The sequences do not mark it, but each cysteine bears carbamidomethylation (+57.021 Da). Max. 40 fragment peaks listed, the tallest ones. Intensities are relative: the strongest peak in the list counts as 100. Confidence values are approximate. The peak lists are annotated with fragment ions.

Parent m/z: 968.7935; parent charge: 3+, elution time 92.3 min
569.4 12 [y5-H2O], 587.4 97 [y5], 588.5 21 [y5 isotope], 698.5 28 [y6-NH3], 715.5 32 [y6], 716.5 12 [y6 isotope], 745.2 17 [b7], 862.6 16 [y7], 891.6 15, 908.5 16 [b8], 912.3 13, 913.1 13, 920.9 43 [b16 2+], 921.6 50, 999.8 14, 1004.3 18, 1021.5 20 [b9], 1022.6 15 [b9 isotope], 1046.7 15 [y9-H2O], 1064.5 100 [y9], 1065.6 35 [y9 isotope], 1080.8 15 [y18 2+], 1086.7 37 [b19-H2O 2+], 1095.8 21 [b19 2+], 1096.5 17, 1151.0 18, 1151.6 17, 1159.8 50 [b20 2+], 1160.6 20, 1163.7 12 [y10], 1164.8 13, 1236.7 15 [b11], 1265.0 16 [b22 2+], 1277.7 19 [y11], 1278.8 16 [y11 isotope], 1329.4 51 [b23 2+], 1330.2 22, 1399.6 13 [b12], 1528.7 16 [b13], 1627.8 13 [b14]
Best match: VMNNTNAYLTNYEVNVDSFQPLETK (99%)
Formula: C127H194N32O44S; Monoisotopic mass: 2903.3647 Da; Mass error: -2.1 ppm; Bonds covered: 14 of 24; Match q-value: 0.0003; Organism: Mesomycoplasma hyopneumoniae; Measured neutral mass: 2903.359 Da; Order not fixed by the main ion series: V1-A7, T10-N11, D17-S18, P21-L22, T24-K25

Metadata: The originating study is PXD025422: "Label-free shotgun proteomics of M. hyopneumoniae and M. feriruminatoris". The study's record names Mesomycoplasma hyopneumoniae 232 and Mycoplasma feriruminatoris. The sample: strain: 232; material: cells; medium: Hayflick medium without glucose with 0.5% sodium pyruvate; time: 48 h growth. The protease used was trypsin. These are CID spectra acquired on LTQ Orbitrap Velos. Low-resolution MS/MS; allow 0.5 m/z on fragment masses.